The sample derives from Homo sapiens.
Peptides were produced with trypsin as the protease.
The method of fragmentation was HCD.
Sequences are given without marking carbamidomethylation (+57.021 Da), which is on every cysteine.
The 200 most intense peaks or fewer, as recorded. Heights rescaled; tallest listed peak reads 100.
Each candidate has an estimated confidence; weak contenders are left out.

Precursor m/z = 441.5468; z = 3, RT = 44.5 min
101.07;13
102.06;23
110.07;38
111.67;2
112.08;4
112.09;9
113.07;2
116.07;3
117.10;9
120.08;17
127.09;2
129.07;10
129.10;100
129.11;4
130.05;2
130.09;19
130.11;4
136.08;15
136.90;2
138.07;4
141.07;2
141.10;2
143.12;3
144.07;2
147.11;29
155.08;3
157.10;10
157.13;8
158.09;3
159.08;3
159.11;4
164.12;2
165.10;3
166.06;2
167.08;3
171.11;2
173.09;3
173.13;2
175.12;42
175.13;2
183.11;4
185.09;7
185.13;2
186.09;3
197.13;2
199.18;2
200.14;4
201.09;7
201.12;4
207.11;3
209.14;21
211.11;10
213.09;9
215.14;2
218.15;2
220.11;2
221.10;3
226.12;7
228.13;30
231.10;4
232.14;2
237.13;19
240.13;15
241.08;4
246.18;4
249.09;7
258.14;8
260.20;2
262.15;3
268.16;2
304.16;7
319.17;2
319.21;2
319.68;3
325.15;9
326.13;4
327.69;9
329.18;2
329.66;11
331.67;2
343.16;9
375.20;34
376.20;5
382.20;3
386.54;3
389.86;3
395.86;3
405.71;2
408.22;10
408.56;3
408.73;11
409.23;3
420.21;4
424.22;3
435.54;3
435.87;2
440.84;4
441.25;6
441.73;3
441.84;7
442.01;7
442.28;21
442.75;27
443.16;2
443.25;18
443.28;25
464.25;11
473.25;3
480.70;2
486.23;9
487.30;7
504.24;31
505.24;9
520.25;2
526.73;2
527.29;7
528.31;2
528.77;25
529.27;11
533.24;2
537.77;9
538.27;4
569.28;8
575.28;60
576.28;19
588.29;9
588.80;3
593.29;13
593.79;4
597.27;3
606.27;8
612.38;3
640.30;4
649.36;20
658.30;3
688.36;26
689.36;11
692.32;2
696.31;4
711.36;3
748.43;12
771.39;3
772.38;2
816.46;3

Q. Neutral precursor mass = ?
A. From (m/z − 1.00728) × 3 we get 1321.619 Da.

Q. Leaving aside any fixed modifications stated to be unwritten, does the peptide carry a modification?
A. Yes. Modification entry: oxidation on M1.

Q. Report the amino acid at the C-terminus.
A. Arginine, symbol R.

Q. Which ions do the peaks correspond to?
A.
| m/z | ion |
|---|---|
| 102.06 | imm. E |
| 112.09 | imm. R-NH3 |
| 129.11 | imm. R |
| 158.09 | y1-NH3 |
| 175.12 | y1 |
| 185.09 | b2-CH4SO |
| 221.10 | a2 |
| 249.09 | b2 |
| 304.16 | y2 |
| 375.20 | y3 |
| 376.20 | y3 isotope |
| 408.73 | y7++ |
| 420.21 | p-CH4SO+++ |
| 435.54 | p-H2O+++ |
| 435.87 | p-H2O+++ isotope |
| 464.25 | y8-H2O++ |
| 473.25 | y8++ |
| 486.23 | y4-H2O |
| 504.24 | y4 |
| 505.24 | y4 isotope |
| 528.77 | y9-H2O++ |
| 529.27 | y9-H2O++ isotope |
| 537.77 | y9++ |
| 538.27 | y9++ isotope |
| 575.28 | y5 |
| 576.28 | y5 isotope |
| 588.29 | y10++ |
| 688.36 | y6 |
| 689.36 | y6 isotope |
| 816.46 | y7 |

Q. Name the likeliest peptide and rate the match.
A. M[Oxidation]TEEKLAEAER
Probability correct: 99%
Close rivals: none

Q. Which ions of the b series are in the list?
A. b2.

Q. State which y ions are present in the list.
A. y1, y2, y3, y4, y5, y6, y7, y8, y9 and y10.